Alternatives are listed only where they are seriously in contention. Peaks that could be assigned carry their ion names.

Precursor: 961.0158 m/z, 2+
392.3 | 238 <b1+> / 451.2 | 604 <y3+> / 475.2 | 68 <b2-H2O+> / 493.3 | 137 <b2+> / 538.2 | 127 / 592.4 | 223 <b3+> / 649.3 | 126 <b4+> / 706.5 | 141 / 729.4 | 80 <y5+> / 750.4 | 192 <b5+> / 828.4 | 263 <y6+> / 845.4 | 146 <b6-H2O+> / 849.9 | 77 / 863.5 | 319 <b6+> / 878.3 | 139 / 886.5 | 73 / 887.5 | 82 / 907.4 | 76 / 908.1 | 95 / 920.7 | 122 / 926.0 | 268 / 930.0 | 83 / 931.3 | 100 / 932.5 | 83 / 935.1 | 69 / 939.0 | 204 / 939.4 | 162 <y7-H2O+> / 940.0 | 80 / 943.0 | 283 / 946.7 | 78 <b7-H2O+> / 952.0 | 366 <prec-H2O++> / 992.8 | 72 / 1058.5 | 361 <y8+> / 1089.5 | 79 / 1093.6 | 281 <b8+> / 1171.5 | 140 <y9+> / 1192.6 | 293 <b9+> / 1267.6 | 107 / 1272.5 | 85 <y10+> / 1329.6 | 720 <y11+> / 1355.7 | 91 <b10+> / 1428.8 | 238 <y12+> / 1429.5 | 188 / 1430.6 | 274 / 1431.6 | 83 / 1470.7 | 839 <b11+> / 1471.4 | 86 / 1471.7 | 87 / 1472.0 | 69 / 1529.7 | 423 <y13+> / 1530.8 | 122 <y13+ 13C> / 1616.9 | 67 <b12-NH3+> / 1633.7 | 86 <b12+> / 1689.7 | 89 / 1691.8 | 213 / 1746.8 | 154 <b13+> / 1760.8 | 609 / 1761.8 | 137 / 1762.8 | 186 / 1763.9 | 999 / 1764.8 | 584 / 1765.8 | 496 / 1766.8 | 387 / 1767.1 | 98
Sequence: (tmtpro)-STVGTITEVYDYLR - very strong, 99%
Calculated monoisotopic mass: 1920.0165 Da
Share of listed intensity explained: 50%
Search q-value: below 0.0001
Protein match: UvrABC system protein A (uvrA, A0A291Q5X3)
Location: 97-110
Taxon: Streptomyces formicae

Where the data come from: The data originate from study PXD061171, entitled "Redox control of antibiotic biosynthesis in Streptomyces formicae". Taxon: Streptomyces formicae. Sample details: material: whole-cell biomass; medium: SFM agar; time: 5 days growth. Peptides were generated by digestion with trypsin. Spectra were recorded on Orbitrap Eclipse using CID fragmentation. The fragment scans are low resolution (about ±0.5 m/z).